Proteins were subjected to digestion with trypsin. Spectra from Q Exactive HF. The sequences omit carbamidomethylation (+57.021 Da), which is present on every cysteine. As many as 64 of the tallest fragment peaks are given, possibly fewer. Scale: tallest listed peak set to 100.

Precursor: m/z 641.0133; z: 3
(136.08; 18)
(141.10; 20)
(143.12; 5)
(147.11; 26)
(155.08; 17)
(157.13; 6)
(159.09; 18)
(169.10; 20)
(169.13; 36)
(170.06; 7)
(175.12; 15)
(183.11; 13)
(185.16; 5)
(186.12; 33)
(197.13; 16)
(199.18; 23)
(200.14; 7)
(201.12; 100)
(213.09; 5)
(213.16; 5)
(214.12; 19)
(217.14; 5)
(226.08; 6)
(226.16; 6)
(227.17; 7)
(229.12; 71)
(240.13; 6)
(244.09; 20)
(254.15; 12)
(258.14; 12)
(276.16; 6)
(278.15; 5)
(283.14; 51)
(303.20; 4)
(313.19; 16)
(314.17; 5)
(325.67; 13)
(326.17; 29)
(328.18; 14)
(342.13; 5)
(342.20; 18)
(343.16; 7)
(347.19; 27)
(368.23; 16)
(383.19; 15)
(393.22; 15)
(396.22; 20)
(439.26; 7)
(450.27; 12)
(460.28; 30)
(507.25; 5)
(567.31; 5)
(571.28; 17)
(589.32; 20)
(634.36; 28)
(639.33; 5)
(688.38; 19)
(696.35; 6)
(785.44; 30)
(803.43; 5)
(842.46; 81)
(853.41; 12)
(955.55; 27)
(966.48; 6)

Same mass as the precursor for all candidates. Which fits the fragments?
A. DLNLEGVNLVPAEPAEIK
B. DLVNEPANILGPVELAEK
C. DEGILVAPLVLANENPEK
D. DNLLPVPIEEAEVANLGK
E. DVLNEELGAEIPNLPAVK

It is B, DLVNEPANILGPVELAEK. Looking at matched b and y ions, we get 4 for A, 15 for B, 2 for C, 2 for D and 3 for E.

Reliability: 0.99
Peak identities: 141.10 int(PA-CO); 147.11 y(1); 155.08 int(GP); 169.10 int(PA); 169.13 int(PV-CO); 185.16 int(LV-CO); 186.12 int(VN-CO); 197.13 int(PV); 199.18 int(IL-CO); 201.12 a(2); 213.16 int(LV); 214.12 int(VN); 226.08 int(NE-H2O); 227.17 int(IL); 229.12 b(2); 244.09 int(NE); 254.15 int(GPV); 258.14 y(2)-H2O; 276.16 y(2); 283.14 int(PAN); 314.17 int(ELA); 326.17 int(PVE); 328.18 b(3); 342.20 int(VEL); 343.16 int(VNE); 347.19 y(3); 383.19 int(GPVE); 393.22 y(7) 2+; 396.22 int(PANI); 439.26 int(PVEL); 460.28 y(4); 571.28 b(5); 589.32 y(5); 688.38 y(6); 785.44 y(7); 842.46 y(8); 853.41 b(8); 955.55 y(9); 966.48 b(9)